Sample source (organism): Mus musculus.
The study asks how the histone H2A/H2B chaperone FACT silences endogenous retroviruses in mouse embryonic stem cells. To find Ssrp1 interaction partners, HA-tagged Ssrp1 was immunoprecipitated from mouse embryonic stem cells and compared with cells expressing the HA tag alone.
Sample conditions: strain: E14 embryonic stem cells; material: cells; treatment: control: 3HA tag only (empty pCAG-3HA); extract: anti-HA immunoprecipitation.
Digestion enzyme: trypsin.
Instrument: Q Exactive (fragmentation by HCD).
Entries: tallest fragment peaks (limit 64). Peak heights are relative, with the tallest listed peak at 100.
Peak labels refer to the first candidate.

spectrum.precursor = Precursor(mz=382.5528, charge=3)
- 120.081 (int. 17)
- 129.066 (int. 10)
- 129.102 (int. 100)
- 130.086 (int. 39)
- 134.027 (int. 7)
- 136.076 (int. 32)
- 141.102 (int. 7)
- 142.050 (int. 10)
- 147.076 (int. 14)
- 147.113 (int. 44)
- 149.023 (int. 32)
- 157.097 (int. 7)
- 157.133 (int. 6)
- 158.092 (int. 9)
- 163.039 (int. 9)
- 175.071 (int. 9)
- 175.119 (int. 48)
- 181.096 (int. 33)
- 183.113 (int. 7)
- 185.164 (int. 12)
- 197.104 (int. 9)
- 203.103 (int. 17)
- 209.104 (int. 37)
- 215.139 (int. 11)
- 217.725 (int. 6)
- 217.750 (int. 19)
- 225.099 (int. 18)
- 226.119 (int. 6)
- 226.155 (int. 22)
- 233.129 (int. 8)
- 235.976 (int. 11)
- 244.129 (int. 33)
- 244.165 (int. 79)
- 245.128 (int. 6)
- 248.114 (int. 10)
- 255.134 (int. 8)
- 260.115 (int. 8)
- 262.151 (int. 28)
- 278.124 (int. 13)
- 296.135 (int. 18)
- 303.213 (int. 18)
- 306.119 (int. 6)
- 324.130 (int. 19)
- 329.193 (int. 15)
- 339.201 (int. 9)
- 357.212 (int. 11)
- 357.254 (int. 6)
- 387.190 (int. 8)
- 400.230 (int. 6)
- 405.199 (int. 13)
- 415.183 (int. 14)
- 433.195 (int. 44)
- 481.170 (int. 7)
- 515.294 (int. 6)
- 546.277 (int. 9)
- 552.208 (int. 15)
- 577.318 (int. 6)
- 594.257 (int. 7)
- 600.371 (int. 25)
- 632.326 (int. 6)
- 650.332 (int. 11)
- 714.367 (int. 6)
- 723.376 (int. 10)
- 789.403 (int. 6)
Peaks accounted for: y1 +K 147.113; y2 +P 244.165; y3 +L 357.254; y5 +SK[Formyl] 600.371; b2 +HA 209.104; b3 +S 296.135; b4 +H 433.195; b5 +I 546.277; b7 +SK[Formyl] 789.403; y1-H2O 129.102; y1-NH3 130.086; y2-H2O 226.155; b3-H2O 278.124; b4-H2O 415.183; a4 405.199; internal ISK[Formyl]-H2O 339.201; internal ISK[Formyl] 357.212
Top hit: HASHISK[Formyl]LPK (85%)
Modifications: formylation on K7 | Theoretical neutral mass: 1144.6353 Da | Explained intensity: 44% | Protein match: Poly [ADP-ribose] polymerase 1 (Parp1, P11103) | Position in protein: 933-942